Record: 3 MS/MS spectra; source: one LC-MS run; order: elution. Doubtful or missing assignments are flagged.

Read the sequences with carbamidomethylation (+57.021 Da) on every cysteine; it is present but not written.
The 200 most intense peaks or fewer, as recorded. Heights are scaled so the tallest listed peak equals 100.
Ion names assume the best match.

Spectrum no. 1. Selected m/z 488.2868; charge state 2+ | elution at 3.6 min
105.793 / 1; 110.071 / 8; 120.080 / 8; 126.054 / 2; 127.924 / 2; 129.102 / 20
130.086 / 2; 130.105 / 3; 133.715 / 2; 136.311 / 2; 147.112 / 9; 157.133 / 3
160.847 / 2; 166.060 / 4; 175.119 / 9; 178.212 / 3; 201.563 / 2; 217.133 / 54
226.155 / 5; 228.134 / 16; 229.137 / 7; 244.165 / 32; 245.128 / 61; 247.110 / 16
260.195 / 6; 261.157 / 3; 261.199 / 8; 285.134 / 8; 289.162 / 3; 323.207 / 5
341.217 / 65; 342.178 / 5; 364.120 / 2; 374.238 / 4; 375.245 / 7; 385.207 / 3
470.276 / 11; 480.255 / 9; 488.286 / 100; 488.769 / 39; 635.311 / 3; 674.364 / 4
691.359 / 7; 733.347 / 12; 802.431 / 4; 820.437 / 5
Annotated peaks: no ion series assigned
Call: not identified
Neutral mass: 974.559 Da

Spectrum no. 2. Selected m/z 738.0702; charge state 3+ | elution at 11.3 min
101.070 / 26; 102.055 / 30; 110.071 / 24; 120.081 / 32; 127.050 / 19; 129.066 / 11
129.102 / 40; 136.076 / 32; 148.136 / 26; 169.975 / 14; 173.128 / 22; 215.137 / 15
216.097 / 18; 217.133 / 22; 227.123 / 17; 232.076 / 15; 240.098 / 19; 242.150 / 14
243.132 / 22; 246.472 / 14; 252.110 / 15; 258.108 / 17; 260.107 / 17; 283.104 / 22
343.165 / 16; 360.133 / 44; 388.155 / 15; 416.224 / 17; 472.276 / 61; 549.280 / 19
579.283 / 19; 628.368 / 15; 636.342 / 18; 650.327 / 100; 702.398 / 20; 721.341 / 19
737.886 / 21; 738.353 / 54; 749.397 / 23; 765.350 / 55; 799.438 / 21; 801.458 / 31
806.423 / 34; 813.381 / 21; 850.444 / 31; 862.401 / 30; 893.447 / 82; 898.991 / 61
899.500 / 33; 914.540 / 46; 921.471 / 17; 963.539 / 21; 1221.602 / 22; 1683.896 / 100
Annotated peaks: no ion series assigned
Call: no peptide assigned
Neutral mass: 2211.189 Da

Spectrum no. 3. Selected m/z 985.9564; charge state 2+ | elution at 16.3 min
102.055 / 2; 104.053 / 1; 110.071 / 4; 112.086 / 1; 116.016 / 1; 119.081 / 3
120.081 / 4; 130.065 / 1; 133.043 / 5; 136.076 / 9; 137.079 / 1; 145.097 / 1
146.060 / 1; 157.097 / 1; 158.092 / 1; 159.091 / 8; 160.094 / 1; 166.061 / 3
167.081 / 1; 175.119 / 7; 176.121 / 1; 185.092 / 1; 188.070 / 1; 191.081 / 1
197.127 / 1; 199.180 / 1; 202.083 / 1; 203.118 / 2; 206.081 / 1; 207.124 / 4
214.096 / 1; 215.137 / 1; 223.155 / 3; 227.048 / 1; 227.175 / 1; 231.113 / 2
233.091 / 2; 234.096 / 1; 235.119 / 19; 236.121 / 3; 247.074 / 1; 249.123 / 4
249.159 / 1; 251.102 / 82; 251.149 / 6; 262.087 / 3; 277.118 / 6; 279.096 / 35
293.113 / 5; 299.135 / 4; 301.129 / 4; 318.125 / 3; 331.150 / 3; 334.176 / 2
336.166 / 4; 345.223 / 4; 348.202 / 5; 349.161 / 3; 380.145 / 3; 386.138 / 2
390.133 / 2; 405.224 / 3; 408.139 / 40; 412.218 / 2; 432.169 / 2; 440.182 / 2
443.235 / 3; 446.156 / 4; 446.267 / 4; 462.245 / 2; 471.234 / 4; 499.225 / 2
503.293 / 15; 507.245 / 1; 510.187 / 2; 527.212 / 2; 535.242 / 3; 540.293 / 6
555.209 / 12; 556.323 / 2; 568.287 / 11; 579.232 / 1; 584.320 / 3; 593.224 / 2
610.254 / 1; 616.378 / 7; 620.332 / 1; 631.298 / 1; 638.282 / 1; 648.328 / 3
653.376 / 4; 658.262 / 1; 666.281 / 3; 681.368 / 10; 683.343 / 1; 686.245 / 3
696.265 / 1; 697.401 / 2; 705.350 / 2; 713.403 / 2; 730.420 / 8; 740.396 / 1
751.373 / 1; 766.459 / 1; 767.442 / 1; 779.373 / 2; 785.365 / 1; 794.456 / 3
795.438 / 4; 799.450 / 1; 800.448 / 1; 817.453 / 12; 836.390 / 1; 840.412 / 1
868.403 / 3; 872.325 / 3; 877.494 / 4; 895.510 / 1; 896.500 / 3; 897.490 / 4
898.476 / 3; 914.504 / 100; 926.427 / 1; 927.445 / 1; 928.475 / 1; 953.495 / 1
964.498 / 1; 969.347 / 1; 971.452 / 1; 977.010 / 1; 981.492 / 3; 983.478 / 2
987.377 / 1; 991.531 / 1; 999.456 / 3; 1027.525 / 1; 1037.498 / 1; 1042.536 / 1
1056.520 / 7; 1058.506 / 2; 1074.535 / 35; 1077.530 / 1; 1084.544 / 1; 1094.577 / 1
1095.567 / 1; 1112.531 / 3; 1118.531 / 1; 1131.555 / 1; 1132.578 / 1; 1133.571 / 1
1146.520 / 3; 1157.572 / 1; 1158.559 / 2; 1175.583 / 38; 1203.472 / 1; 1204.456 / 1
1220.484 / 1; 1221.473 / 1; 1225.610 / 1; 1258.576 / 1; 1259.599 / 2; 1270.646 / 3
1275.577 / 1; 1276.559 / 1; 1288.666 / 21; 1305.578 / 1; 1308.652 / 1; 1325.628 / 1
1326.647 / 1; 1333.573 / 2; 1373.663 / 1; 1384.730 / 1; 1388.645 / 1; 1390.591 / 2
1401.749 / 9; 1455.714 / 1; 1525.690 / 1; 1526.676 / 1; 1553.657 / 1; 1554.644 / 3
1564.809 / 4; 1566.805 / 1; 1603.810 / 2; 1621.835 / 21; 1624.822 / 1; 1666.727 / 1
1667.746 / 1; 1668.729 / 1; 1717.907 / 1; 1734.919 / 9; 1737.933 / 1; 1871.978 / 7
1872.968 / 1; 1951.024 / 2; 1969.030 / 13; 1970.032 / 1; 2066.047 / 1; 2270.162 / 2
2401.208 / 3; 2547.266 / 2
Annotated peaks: no ion series assigned
Call: unknown
Neutral mass: 1969.898 Da

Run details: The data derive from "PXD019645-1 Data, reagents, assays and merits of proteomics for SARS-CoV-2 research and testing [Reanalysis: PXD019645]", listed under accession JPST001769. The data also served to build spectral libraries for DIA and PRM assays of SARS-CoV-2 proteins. The proteins underwent trypsin digestion. Data were collected on Orbitrap Fusion Lumos.